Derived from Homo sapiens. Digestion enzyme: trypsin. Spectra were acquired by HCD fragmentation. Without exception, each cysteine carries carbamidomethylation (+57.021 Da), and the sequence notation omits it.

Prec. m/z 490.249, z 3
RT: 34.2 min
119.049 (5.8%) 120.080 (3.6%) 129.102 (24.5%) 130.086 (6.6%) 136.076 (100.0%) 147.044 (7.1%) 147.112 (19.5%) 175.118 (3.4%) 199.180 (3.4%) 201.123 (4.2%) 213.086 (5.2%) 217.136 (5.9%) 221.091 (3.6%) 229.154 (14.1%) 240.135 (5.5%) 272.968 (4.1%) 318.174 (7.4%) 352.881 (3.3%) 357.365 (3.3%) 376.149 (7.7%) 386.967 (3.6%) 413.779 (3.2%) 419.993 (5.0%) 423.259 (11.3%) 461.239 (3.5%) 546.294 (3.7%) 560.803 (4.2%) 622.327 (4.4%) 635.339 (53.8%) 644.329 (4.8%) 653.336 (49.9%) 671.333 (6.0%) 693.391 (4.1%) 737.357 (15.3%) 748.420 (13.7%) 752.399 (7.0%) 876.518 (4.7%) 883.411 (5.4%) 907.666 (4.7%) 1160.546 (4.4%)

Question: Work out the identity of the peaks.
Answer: y1-H2O (129.102), y1-NH3 (130.086), immonium Y (136.076), y1 (147.112), int(PD) (213.086), b2 (221.091), y5²⁺ (318.174), int(PDY) (376.149), y3 (423.259), y5 (635.339), y11-H2O²⁺ (644.329), y11²⁺ (653.336), y6 (748.420), y7 (876.518)

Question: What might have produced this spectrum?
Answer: YGENEKLPDYIK
ID confidence: almost certain

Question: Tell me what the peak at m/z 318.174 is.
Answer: The ion observed at m/z 318.174 is y5²⁺. It represents the last 5 residues (PDYIK), charge 2+.

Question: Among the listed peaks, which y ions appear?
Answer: y1, y3, y5, y6, y7 and y11.